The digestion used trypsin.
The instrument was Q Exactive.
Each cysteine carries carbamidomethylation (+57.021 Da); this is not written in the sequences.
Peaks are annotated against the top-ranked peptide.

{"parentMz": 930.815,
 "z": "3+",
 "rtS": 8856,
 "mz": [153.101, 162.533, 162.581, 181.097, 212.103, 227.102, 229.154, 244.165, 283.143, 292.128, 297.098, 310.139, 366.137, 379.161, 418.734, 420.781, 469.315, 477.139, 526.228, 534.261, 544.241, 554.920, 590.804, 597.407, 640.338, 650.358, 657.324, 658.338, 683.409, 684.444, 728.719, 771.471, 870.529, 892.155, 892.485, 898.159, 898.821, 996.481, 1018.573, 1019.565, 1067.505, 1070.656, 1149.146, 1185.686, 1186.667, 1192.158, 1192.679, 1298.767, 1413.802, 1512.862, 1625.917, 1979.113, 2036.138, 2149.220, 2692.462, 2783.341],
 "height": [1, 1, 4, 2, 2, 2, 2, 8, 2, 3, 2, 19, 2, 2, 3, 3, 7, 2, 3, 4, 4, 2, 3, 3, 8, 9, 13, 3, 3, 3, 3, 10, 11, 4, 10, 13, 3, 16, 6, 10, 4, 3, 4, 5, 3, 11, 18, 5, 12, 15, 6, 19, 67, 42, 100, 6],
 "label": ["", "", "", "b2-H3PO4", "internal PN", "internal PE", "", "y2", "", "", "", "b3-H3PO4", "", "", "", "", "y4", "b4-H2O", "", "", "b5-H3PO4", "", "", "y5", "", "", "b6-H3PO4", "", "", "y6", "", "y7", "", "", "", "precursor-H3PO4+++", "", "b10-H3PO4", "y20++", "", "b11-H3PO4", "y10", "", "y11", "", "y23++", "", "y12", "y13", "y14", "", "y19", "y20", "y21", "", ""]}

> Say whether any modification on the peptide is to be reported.
Yes, it is modified: phosphorylation on T1.

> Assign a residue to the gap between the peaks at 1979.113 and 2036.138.
That is a gap of 57.025, so it matches glycine (G) (residue mass 57.021).

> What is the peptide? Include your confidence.
T[Phospho]PESFLGPNAALVDLDSLVSSKPKPK, probability 0.99

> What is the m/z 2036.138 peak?
It is y20 at m/z 2036.138: the last 20 residues (GPNAALVDLDSLVSSKPKPK), charge 1+.